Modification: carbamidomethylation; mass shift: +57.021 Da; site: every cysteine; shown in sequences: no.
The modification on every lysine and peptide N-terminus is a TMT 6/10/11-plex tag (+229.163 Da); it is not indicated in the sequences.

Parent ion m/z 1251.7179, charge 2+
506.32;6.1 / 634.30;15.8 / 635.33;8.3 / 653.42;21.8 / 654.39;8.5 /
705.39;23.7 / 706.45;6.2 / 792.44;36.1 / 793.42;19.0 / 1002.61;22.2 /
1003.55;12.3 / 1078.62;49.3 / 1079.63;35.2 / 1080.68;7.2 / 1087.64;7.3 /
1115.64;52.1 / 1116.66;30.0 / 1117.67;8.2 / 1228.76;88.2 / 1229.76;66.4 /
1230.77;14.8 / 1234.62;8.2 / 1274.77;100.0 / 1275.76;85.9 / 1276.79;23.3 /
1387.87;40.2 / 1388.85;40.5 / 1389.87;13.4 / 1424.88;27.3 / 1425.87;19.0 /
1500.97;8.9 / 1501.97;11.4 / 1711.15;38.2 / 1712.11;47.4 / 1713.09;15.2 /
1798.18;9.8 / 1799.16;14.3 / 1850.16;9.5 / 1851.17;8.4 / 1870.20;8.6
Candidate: EFQASPLLLPVPTQVPQPVGR
Confidence in the match: 0.90
Chemical formula: C113[13C]4H189N28[15N]O31 | Calculated monoisotopic mass: 2501.4209 Da | Mass error: +0.1 ppm | Cleavages seen: 9 of 20 | Protein match: Coiled-coil domain-containing protein 22 (CCDC22, O60826) | Protein positions: 182-202 | Residues whose order the peaks leave open: E1-F2, P6-L7, P10-V11, P12-V15, P16-R21
Assignments:
506.32;6.1 [b2] / 634.30;15.8 [b3] / 635.33;8.3 [b3 M+1] / 653.42;21.8 [y6] / 654.39;8.5 [y6 M+1] /
705.39;23.7 [b4] / 706.45;6.2 [b4 M+1] / 792.44;36.1 [b5] / 793.42;19.0 [b5 M+1] / 1002.61;22.2 [b7] /
1003.55;12.3 [b7 M+1] / 1078.62;49.3 [y10] / 1079.63;35.2 [y10 M+1] / 1080.68;7.2 [none] / 1087.64;7.3 [a8] /
1115.64;52.1 [b8] / 1116.66;30.0 [b8 M+1] / 1117.67;8.2 [none] / 1228.76;88.2 [b9] / 1229.76;66.4 [b9 M+1] /
1230.77;14.8 [none] / 1234.62;8.2 [none] / 1274.77;100.0 [y12] / 1275.76;85.9 [y12 M+1] / 1276.79;23.3 [none] /
1387.87;40.2 [y13] / 1388.85;40.5 [y13 M+1] / 1389.87;13.4 [none] / 1424.88;27.3 [b11] / 1425.87;19.0 [b11 M+1] /
1500.97;8.9 [y14] / 1501.97;11.4 [none] / 1711.15;38.2 [y16] / 1712.11;47.4 [y16 M+1] / 1713.09;15.2 [none] /
1798.18;9.8 [y17] / 1799.16;14.3 [none] / 1850.16;9.5 [b15] / 1851.17;8.4 [none] / 1870.20;8.6 [none]

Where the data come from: The sample was prepared from Homo sapiens. Sample conditions: material: GFP-trap pulldown from cultured cells; treatment: GFP-trap pull-down; method: TMT 10plex, high-pH fractionated, SPS-MS3, Proteome Discoverer result file. The enzyme used for digestion was trypsin. Fragmentation technique: CID. The fragment scans are low resolution (about ±0.5 m/z).